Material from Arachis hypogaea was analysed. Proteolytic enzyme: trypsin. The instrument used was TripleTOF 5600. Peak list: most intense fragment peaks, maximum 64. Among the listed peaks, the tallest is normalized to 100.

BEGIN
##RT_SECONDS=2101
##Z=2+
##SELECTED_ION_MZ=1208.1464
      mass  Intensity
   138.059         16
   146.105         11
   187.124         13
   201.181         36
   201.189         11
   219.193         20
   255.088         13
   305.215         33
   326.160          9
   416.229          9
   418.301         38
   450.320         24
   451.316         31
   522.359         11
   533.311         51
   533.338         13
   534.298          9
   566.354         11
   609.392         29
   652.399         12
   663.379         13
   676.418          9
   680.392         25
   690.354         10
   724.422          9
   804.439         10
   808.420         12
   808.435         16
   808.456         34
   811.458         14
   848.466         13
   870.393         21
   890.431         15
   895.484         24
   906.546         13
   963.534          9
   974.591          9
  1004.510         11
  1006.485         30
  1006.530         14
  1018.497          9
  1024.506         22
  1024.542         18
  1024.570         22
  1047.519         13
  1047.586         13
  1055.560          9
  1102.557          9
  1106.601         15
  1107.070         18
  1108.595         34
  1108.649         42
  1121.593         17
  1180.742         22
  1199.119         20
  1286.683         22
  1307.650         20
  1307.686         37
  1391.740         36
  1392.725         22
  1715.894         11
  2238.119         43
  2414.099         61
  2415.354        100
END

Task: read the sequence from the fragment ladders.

At charge 2+, a precursor m/z of 1208.1464 gives a neutral mass of 2414.278 Da.

y ladder, starting at 19.018 for water plus a proton, read from the C-terminus:
y1 451.316: +432.298 = K(+304.21)
y2 522.359: +71.043 = A
y3 609.392: +87.033 = S
y4 724.422: +115.030 = D
y5 811.458: +87.036 = S
y? 1391.740: +580.282 = a stretch that the mass alone does not identify
Mass difference, last y ion to MH+: 1023.55 = a stretch that the mass alone does not identify

b series, read from the N-terminus, starting from a proton (1.007):
b1 418.301: +417.294 = L/I with the terminal +304.21
b3 680.392: +262.091 = a mass that would fit D + F, or M + M
b4 808.456: +128.064 = Q
b5 895.484: +87.028 = S
b6 1024.542: +129.058 = E
b7 1121.593: +97.051 = P

Across the two ladders, b 1121.593 to the complement of y 811.458: 483.24 = a stretch that the mass alone does not identify

These singly charged ions give only part of the sequence: (+304.21)-L[262.091 Da]QSEP[483.24 Da]SDSAK(+304.21). Each L may be isoleucine.

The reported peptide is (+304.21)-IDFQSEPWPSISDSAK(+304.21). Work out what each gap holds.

262.091: DF, 262.095 by calculation
483.24: WPSI, 483.248 by calculation
Calculated mass 2414.258 Da; observed 2414.278 Da.

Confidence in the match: 0.99
Fragment ions: tag ion at 305.215 | b1+ at 418.301 | y1+ at 451.316 | y2+ at 522.359 | y3+ at 609.392 | a3+ at 652.399 | b3+ at 680.392 | y4+ at 724.422 | b4+ at 808.456 | y5+ at 811.458 | b5+ at 895.484 | b6-H2O+ at 1006.530 | b6+ at 1024.542 | y8+ at 1108.595 | b7+ at 1121.593 | parent-H2O++ at 1199.119 | b8+ at 1307.650 | y10+ at 1391.740